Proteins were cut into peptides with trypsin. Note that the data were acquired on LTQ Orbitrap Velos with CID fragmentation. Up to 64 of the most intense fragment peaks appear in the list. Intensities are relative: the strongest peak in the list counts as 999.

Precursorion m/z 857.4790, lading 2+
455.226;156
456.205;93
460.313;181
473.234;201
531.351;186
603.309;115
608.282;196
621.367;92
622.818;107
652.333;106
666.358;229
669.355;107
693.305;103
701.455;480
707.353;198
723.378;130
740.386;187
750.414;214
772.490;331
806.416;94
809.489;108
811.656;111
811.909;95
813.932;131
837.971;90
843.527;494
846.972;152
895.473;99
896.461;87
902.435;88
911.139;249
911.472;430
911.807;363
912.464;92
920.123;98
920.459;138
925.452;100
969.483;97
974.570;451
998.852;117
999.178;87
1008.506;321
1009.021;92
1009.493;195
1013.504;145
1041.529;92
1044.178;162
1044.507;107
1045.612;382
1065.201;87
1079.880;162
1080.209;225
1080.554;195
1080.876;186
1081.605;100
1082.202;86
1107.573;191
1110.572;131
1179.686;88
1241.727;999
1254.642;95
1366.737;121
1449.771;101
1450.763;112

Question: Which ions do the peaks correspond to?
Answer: 455.226 -> b5-H2O; 456.205 -> b5-NH3; 460.313 -> y4; 473.234 -> b5; 531.351 -> y5; 621.367 -> y13(2+); 652.333 -> b7-NH3; 669.355 -> b7; 701.455 -> y7; 740.386 -> b8; 750.414 -> y16(2+); 772.490 -> y8; 843.527 -> y9; 974.570 -> y10; 1013.504 -> b11; 1045.612 -> y11; 1241.727 -> y13; 1254.642 -> b14; 1450.763 -> b16-H2O

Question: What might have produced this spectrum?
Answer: TLSGNPVAMAAGLATLVK, probability 99%

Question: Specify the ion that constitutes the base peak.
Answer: Assignment for m/z 1241.727: y13, i.e. the last 13 residues (PVAMAAGLATLVK), charge 1+.

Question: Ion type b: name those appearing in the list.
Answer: b5, b7, b8, b11 and b14.

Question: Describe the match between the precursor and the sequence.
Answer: The m/z calculates to 857.4820, so the error is -3.5 ppm.